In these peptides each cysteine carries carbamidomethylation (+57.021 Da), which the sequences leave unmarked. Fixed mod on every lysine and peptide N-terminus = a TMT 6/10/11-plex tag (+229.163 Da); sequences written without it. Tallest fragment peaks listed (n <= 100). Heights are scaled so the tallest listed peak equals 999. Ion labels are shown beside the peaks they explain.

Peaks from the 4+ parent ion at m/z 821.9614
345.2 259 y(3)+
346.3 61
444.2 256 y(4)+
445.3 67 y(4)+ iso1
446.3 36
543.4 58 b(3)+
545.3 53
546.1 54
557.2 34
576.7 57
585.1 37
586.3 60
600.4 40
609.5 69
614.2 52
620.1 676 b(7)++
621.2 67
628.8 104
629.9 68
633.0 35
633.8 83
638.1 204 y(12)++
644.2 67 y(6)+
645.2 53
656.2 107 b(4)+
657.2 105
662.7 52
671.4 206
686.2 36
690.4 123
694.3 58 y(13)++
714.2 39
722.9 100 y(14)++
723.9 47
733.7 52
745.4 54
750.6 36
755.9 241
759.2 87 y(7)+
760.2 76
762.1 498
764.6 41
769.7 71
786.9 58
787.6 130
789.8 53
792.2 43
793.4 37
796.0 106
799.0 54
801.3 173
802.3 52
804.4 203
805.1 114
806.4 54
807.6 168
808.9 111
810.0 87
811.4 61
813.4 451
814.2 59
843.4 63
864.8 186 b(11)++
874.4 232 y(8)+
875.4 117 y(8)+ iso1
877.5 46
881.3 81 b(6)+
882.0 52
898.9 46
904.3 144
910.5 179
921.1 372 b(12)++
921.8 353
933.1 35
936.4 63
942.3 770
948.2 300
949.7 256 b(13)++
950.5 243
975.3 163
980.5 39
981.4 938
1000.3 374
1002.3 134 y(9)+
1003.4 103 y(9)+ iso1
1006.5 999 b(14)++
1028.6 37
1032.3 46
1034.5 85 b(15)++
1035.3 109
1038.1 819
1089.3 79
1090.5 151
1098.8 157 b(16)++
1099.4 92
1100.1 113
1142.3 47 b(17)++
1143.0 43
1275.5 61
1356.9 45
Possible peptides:
1) ISILPQKPYNDIGIGQSQDDSIVGLR: 99%
Mods: only the fixed ones; Chemical formula: C140[13C]8H244N36[15N]2O45; Calculated mass: 3283.8182 Da; Intensity explained: 32%; Backbone bonds with an ion: 16 of 25; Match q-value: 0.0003; Species: Mus musculus; Precursor neutral mass: 3283.816 Da

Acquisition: Organism of origin: Mus musculus. The peptides come from proteins digested with trypsin. MS/MS fragmentation: CID. The fragment scans are low resolution (about ±0.5 m/z).